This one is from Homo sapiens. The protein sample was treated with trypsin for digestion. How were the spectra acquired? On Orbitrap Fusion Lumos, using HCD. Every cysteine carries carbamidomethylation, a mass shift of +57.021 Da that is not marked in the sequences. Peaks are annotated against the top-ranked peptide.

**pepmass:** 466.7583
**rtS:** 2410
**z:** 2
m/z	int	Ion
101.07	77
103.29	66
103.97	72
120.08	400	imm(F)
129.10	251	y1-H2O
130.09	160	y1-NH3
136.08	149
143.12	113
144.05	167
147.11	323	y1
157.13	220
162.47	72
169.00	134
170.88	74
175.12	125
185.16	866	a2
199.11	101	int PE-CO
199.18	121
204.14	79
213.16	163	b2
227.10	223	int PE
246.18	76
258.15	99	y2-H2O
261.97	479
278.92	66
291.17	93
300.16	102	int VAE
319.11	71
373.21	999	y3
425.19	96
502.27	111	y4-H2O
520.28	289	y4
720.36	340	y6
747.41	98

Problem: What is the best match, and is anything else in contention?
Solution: LVAEFPEK
Certainty: probable, 95%

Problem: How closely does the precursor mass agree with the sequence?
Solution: The calculated m/z equals 466.7580; accordingly, the error equals +0.6 ppm.

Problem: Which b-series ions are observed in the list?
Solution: b2.

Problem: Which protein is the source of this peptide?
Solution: Nesprin-3 (SYNE3, Q6ZMZ3), residues 693 to 700.